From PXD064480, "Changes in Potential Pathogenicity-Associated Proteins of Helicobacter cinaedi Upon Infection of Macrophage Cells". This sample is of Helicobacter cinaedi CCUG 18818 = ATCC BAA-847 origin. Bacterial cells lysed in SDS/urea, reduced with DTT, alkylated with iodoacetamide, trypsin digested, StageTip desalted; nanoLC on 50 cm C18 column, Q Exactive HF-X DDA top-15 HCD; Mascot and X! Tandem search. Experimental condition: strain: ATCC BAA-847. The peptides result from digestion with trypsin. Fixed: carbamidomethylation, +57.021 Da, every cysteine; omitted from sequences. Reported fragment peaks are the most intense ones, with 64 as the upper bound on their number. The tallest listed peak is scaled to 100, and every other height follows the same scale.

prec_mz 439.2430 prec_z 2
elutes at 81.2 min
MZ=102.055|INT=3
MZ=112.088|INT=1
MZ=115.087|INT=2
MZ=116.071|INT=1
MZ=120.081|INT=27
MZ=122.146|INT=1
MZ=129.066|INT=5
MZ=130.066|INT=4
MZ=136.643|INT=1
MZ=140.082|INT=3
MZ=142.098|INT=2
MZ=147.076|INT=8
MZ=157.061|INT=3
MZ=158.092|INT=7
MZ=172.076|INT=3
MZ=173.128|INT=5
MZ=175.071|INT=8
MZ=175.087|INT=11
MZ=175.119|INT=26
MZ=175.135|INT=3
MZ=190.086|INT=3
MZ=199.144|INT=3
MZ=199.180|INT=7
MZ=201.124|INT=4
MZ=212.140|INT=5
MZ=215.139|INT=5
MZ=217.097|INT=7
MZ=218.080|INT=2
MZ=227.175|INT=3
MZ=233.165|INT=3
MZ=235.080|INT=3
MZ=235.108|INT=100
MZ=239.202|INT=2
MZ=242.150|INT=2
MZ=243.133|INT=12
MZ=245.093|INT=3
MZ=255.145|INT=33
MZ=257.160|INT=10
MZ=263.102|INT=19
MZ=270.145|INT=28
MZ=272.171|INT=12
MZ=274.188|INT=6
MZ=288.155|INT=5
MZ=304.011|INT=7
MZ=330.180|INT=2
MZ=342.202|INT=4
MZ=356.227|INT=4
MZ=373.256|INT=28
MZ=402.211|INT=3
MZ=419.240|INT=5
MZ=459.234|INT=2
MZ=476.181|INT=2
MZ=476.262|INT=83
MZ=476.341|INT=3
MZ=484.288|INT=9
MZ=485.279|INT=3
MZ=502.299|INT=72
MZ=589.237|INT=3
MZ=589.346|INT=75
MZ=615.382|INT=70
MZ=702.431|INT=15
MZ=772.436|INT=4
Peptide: DFIEVVR (99%)
Calculated mass: 876.4705 Da; Share of listed intensity explained: 52%; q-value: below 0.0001; Protein's organism: Helicobacter cinaedi
Labelled peaks:
MZ=102.055|INT=3 = imm. E
MZ=112.088|INT=1 = imm. R-NH3
MZ=115.087|INT=2 = unassigned
MZ=116.071|INT=1 = unassigned
MZ=120.081|INT=27 = imm. F
MZ=122.146|INT=1 = unassigned
MZ=129.066|INT=5 = unassigned
MZ=130.066|INT=4 = unassigned
MZ=136.643|INT=1 = unassigned
MZ=140.082|INT=3 = unassigned
MZ=142.098|INT=2 = unassigned
MZ=147.076|INT=8 = unassigned
MZ=157.061|INT=3 = unassigned
MZ=158.092|INT=7 = y1-NH3
MZ=172.076|INT=3 = unassigned
MZ=173.128|INT=5 = unassigned
MZ=175.071|INT=8 = unassigned
MZ=175.087|INT=11 = unassigned
MZ=175.119|INT=26 = y1
MZ=175.135|INT=3 = unassigned
MZ=190.086|INT=3 = unassigned
MZ=199.144|INT=3 = internal-VV
MZ=199.180|INT=7 = unassigned
MZ=201.124|INT=4 = unassigned
MZ=212.140|INT=5 = unassigned
MZ=215.139|INT=5 = internal-IE-CO
MZ=217.097|INT=7 = unassigned
MZ=218.080|INT=2 = unassigned
MZ=227.175|INT=3 = unassigned
MZ=233.165|INT=3 = unassigned
MZ=235.080|INT=3 = unassigned
MZ=235.108|INT=100 = a2
MZ=239.202|INT=2 = unassigned
MZ=242.150|INT=2 = unassigned
MZ=243.133|INT=12 = internal-IE
MZ=245.093|INT=3 = b2-H2O
MZ=255.145|INT=33 = unassigned
MZ=257.160|INT=10 = y2-NH3
MZ=263.102|INT=19 = b2
MZ=270.145|INT=28 = unassigned
MZ=272.171|INT=12 = unassigned
MZ=274.188|INT=6 = y2
MZ=288.155|INT=5 = unassigned
MZ=304.011|INT=7 = unassigned
MZ=330.180|INT=2 = unassigned
MZ=342.202|INT=4 = internal-IEV
MZ=356.227|INT=4 = y3-NH3
MZ=373.256|INT=28 = y3
MZ=402.211|INT=3 = unassigned
MZ=419.240|INT=5 = unassigned
MZ=459.234|INT=2 = unassigned
MZ=476.181|INT=2 = unassigned
MZ=476.262|INT=83 = unassigned
MZ=476.341|INT=3 = unassigned
MZ=484.288|INT=9 = y4-H2O
MZ=485.279|INT=3 = unassigned
MZ=502.299|INT=72 = y4
MZ=589.237|INT=3 = unassigned
MZ=589.346|INT=75 = unassigned
MZ=615.382|INT=70 = y5
MZ=702.431|INT=15 = unassigned
MZ=772.436|INT=4 = unassigned
Likely also present: SSILGFPR/2 at m/z 438.75, with b2 = 175.071 | y2 = 272.171 | b3 = 288.155 | y3 = 419.240 | y4 = 476.262 | y5 = 589.346 | y6 = 702.431